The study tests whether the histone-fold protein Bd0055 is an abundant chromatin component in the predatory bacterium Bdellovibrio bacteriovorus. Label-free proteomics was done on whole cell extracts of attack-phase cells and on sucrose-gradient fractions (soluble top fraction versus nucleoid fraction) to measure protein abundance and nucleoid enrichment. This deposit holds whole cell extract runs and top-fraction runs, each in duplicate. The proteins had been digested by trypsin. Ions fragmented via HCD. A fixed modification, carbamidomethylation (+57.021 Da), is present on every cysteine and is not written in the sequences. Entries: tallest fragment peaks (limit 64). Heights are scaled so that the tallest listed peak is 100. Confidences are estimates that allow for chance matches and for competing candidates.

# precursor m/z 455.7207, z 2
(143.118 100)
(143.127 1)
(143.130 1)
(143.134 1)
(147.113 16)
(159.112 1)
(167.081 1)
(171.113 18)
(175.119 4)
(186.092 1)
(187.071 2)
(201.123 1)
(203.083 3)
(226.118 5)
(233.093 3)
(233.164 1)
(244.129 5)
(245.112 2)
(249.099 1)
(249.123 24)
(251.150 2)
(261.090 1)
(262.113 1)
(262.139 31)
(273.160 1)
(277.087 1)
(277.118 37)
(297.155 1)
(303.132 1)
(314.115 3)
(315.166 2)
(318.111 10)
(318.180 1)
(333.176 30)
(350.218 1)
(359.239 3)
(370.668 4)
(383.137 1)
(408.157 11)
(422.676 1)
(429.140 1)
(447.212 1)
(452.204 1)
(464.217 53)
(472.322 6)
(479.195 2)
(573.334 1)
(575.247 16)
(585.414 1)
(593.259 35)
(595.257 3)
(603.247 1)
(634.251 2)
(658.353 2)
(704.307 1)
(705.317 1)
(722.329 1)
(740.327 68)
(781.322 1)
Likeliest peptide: GLFEMADK
Confidence: confident, 99%
Modifications: none
Elemental formula: C40H63N9O13S
Theoretical neutral mass: 909.4266 Da
Precursor mass error: +0.3 ppm
Intensity explained: 89%
Cleavages seen: 6 of 7
Neutral mass: 909.427 Da
Peak annotations: 147.113 = y1 | 262.139 = y2 | 333.176 = y3 | 464.217 = y4 | 593.259 = y5 | 740.327 = y6 | 370.668 = y6++ | 171.113 = b2 | 318.180 = b3 | 244.129 = y2-H2O | 245.112 = y2-NH3 | 315.166 = y3-H2O | 575.247 = y5-H2O | 143.118 = a2 | 447.212 = p-NH3++ | 187.071 = int(AD) | 203.083 = int(MA) | 233.093 = int(EM-CO) | 249.123 = int(FE-CO) | 261.090 = int(EM) | 277.118 = int(FE) | 318.111 = int(MAD) | 408.157 = int(FEM) | 479.195 = int(FEMA)
Another precursor seems to contribute: KM[Oxidation]DENFLLIAR/3 at m/z 455.91, with 175.119 = y1 | 359.239 = y3 | 472.322 = y4 | 634.251 = b5 | 781.322 = b6